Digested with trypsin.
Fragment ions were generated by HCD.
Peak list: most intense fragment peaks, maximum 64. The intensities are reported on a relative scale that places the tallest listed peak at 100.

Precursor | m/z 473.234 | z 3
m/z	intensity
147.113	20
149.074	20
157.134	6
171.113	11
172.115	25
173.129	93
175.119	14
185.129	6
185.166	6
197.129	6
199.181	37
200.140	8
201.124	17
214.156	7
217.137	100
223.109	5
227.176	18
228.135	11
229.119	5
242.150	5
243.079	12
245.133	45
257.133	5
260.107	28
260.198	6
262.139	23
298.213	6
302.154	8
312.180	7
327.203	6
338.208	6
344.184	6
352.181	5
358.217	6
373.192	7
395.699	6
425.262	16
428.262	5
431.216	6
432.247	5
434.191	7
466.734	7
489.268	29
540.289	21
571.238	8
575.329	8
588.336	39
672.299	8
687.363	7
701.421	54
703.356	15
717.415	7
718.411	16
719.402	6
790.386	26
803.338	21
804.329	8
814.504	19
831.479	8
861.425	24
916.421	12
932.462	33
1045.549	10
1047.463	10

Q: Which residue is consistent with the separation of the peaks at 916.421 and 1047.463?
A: The residue matching the gap of 131.042 is methionine (M), residue mass 131.040.

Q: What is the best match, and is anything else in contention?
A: SIGIMIMTHGDDK (prob. 99%)

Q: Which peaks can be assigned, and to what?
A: y1 at 147.113 | y2 at 262.139 | y4 at 434.191 | y6 at 672.299 | y7 at 803.338 | y8 at 916.421 | y9 at 1047.463 | b2 at 201.124 | a2 at 173.129 | internal GIM at 302.154 | internal IMI at 358.217
Apparently also in the isolation window: MQLLAASYDLHR (3+), giving y1 at 175.119 | b2 at 260.107 | y2 at 312.180 | b3 at 373.192 | y3 at 425.262 | y4 at 540.289 | y5 at 703.356 | y6 at 790.386 | y7 at 861.425 | y8 at 932.462 | y9 at 1045.549